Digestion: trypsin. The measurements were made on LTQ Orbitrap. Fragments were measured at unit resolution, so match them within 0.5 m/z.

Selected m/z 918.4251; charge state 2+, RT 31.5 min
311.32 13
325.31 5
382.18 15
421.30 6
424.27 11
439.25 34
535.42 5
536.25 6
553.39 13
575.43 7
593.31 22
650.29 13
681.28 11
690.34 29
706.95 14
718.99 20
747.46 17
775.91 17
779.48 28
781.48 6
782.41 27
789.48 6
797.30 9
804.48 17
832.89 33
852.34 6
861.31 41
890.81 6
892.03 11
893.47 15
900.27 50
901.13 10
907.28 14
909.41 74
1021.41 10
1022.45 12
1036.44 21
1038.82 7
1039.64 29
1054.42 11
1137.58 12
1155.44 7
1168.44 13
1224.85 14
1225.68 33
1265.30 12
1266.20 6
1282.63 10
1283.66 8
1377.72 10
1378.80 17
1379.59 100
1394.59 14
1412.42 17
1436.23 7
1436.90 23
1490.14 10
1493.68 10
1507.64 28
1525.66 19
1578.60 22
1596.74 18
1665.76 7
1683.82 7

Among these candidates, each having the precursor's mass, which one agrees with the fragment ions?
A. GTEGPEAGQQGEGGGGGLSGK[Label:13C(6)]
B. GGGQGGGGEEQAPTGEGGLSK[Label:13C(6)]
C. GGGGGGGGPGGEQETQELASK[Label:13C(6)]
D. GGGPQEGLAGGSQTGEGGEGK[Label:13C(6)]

The answer is C, GGGGGGGGPGGEQETQELASK[Label:13C(6)].

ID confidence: 99%
Peak identities:
y3 311.32
y4 424.27
y5 553.39
y6 681.28
y7 782.41
y9 1039.64
y10 1168.44
y11 1225.68
y12 1282.63
y13 1379.59
y13(2+) 690.34
y14 1436.90
y14(2+) 718.99
y15 1493.68
y15(2+) 747.46
y16(2+) 775.91
y17(2+) 804.48
y18(2+) 832.89
y19(2+) 861.31
b12 797.30
b14 1054.42
b15 1155.44
b17 1412.42
b18 1525.66
b19 1596.74
b20 1683.82
y5-H2O 535.42
y8-H2O 893.47
y9-NH3 1022.45
y19-H2O(2+) 852.34
b6-H2O 325.31
b7-H2O 382.18
b8-H2O 439.25
b10-H2O 593.31
b11-H2O 650.29
b12-H2O 779.48
b13-H2O 907.28
b14-H2O 1036.44
b15-H2O 1137.58
b17-H2O 1394.59
b18-H2O 1507.64
b19-H2O 1578.60
b20-H2O 1665.76
p-H2O(2+) 909.41